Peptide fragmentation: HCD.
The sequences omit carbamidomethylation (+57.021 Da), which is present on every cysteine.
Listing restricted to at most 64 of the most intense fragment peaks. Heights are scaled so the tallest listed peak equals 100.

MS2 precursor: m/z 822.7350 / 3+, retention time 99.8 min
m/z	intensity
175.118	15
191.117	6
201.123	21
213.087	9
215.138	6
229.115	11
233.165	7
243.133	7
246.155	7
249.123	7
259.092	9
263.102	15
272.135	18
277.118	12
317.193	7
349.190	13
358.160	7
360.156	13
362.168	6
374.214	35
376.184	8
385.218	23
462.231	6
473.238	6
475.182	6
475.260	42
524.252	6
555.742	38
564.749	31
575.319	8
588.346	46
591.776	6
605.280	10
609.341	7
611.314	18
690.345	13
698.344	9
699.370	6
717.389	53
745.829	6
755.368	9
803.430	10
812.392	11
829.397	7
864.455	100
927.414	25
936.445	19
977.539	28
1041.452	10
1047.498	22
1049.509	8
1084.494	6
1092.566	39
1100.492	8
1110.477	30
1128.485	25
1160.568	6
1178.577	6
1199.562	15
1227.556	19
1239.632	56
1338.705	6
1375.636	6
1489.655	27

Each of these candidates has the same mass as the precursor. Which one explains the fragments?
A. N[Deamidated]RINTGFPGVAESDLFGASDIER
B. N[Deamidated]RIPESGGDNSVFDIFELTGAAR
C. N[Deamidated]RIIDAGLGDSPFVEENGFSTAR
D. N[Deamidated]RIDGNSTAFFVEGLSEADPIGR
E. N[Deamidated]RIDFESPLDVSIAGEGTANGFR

B fits best.

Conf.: near certain, 99%
Fragment annotation: y1 (175.118), y2 (246.155), y3 (317.193), y4 (374.214), y5 (475.260), y6 (588.346), y7 (717.389), y8 (864.455), y9 (977.539), y10 (1092.566), y11 (1239.632), y12 (1338.705), b2 (272.135), b3 (385.218), b5 (611.314), b6 (698.344), b7 (755.368), b8 (812.392), b9 (927.414), b10 (1041.452), b11 (1128.485), b11++ (564.749), b12 (1227.556), b14 (1489.655), y7-H2O (699.370), b11-H2O (1110.477), b11-H2O++ (555.742), b12-H2O++ (605.280), a11 (1100.492), a12 (1199.562), int. LT (215.138), int. EL (243.133), int. FE-CO (249.123), int. FD (263.102), int. FE (277.118), int. VFD (362.168), int. FDI (376.184)